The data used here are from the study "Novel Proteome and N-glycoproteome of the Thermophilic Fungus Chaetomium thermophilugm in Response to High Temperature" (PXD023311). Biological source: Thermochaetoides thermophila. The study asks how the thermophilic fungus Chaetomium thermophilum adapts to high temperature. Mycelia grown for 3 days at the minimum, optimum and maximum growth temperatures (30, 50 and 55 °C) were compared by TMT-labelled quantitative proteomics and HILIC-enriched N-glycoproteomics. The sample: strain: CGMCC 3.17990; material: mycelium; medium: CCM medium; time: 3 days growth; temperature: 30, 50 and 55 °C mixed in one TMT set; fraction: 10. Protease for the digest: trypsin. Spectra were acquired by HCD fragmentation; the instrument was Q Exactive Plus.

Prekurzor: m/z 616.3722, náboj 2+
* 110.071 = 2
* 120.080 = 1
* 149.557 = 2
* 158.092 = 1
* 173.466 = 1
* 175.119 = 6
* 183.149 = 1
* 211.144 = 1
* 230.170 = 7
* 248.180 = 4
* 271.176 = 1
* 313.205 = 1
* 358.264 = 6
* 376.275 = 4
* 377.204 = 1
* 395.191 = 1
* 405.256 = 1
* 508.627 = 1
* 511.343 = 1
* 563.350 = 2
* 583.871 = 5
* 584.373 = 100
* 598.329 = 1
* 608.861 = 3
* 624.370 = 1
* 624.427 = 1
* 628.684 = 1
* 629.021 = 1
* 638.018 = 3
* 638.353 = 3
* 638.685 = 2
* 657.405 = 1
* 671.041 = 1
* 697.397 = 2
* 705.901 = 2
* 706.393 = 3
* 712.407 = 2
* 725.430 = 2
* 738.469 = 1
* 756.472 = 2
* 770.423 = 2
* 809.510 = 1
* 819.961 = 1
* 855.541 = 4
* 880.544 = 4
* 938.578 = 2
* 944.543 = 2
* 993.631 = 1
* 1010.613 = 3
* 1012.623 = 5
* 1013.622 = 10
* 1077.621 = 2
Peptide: [TMT6plex]-M[Oxidation]VVLNAAIR [high]
PTMs: a TMT 6/10/11-plex tag on the N-terminus and oxidation on M1 | Formula: C51[13C]4H99N14[15N]O14S | Error: -1.8 ppm | Share of listed intensity explained: 61% | Measured neutral mass: 1230.730 Da | Order not shown by the fragments: L4-A7
Annotated peaks:
158.09  y1-NH3+
175.12  y1+
230.17  tag ion
271.18  y2-NH3+
377.20  b1+
511.34  b3-CH4SO+
584.37  prec-CH4SO++
624.43  b4-CH4SO+
657.41  y6+
738.47  b5-CH4SO+
756.47  y7+
809.51  b6-CH4SO+
855.54  y8+
880.54  b7-CH4SO+
944.54  b7+
993.63  b8-CH4SO+